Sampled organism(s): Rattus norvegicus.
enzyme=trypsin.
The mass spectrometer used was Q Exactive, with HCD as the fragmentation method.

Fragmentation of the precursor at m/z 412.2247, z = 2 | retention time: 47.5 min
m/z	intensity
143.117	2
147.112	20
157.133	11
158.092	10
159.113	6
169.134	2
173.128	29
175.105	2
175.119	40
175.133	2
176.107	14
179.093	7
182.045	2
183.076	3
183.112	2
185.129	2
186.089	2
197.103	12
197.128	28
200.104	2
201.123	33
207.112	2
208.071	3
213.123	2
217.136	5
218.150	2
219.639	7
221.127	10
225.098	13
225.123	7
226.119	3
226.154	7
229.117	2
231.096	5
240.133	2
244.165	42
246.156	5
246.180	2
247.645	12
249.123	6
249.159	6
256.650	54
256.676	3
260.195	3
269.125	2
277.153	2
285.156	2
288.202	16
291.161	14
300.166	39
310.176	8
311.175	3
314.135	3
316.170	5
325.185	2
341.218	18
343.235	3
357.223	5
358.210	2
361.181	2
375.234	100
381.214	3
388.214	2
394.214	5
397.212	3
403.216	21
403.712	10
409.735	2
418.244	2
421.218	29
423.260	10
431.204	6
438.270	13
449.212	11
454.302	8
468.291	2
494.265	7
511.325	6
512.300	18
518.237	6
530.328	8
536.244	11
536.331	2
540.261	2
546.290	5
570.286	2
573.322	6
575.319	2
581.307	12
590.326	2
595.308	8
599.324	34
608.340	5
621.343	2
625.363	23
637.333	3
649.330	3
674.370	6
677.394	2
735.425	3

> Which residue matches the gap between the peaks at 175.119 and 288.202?
Subtraction gives 113.083, which matches the residue mass of leucine or isoleucine (L/I) (113.084).

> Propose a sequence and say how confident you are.
[Gln->pyro-Glu]-QLSHSLR (prob. 0.99)

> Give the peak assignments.
158.092 is y1-NH3 | 173.128 is LS-CO internal | 175.119 is y1 | 183.112 is LS-H2O internal | 197.103 is SH-CO internal | 197.128 is a2 | 201.123 is LS internal | 207.112 is b2-H2O | 225.098 is SH internal | 225.123 is b2 | 247.645 is y4-H2O++ | 256.650 is y4++ | 288.202 is y2 | 291.161 is y5-H2O++ | 300.166 is y5++ | 357.223 is y3-H2O | 358.210 is y3-NH3 | 375.234 is y3 | 403.216 is parent-H2O++ | 403.712 is parent-NH3++ | 421.218 is a4 | 431.204 is b4-H2O | 449.212 is b4 | 518.237 is b5-H2O | 536.244 is b5 | 599.324 is y5 | 649.330 is b6

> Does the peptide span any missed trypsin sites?
None were missed.

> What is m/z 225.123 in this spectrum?
For m/z 225.123, the assignment is b2: the first 2 residues (QL), charge 1+.

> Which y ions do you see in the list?
y1, y2, y3, y4 and y5.

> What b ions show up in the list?
b2, b4, b5 and b6.